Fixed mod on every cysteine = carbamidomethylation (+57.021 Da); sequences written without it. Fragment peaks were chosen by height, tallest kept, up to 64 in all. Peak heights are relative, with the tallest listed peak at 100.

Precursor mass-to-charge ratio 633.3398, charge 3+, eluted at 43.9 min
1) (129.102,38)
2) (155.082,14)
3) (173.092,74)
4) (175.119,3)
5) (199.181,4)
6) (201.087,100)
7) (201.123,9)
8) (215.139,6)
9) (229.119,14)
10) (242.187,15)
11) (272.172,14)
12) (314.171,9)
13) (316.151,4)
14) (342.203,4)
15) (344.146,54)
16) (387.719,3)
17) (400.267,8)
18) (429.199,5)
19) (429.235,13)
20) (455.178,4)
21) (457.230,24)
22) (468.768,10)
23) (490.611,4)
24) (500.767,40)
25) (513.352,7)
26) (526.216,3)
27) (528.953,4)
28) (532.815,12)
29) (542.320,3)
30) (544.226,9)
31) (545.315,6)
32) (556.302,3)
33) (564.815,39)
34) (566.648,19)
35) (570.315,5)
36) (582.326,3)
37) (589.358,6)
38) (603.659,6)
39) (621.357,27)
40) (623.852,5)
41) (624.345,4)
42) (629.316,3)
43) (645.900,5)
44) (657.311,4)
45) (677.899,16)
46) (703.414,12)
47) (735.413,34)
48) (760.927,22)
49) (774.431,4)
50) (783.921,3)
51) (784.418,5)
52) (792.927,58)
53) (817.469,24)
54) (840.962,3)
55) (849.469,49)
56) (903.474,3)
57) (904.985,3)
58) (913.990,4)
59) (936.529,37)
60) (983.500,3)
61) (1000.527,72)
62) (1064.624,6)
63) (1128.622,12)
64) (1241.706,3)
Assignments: y1 (175.119) | y2 (272.172) | y3 (400.267) | y4 (513.352) | y6 (774.431) | y6 2+ (387.719) | y7 (903.474) | y8 (1000.527) | y8 2+ (500.767) | y9 (1128.622) | y9 2+ (564.815) | y10 (1241.706) | y10 2+ (621.357) | y11 2+ (677.899) | y12 2+ (735.413) | y13 2+ (792.927) | y13 3+ (528.953) | y14 2+ (849.469) | y14 3+ (566.648) | y15 2+ (913.990) | b2 (201.087) | b3 (314.171) | b4 (429.199) | b5 (544.226) | b6 (657.311) | y8-CH4SO (936.529) | y8-NH3 (983.500) | y8-CH4SO 2+ (468.768) | y9-CH4SO (1064.624) | y9-CH4SO 2+ (532.815) | y9-NH3 2+ (556.302) | y10-CH4SO 2+ (589.358) | y11-CH4SO 2+ (645.900) | y12-CH4SO 2+ (703.414) | y13-CH4SO 2+ (760.927) | y13-H2O 2+ (783.921) | y13-NH3 2+ (784.418) | y14-CH4SO 2+ (817.469) | y14-NH3 2+ (840.962) | y15-H2O 2+ (904.985) | b5-H2O (526.216) | a2 (173.092) | a6 (629.316) | int. LD-CO (201.123) | int. LD (229.119) | int. IK (242.187) | int. DII (342.203) | int. LDD (344.146) | int. LDDI (457.230)
Interpretation: AELDDIIKPENM[Oxidation]IKPR, 99%
Share of listed intensity explained: 88%
From protein: Aspartate ammonia-lyase (aspA2, A0AA86E0R0)
Position in protein: 448-463
Organism: Sulfurospirillum multivorans
Neutral mass: 1896.998 Da
Stretches of unproven order: N11-M12

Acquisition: The study covers Sulfurospirillum multivorans and Sulfurospirillum cavolei NBRC 109482. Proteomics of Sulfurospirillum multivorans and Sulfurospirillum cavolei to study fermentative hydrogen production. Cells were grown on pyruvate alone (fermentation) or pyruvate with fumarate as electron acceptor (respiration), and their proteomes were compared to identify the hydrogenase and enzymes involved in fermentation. Sample details: material: cells; extract: crude extract, short SDS gel cleanup. The peptides come from proteins digested with trypsin. Tandem mass spectra were obtained on Orbitrap Fusion by means of HCD fragmentation.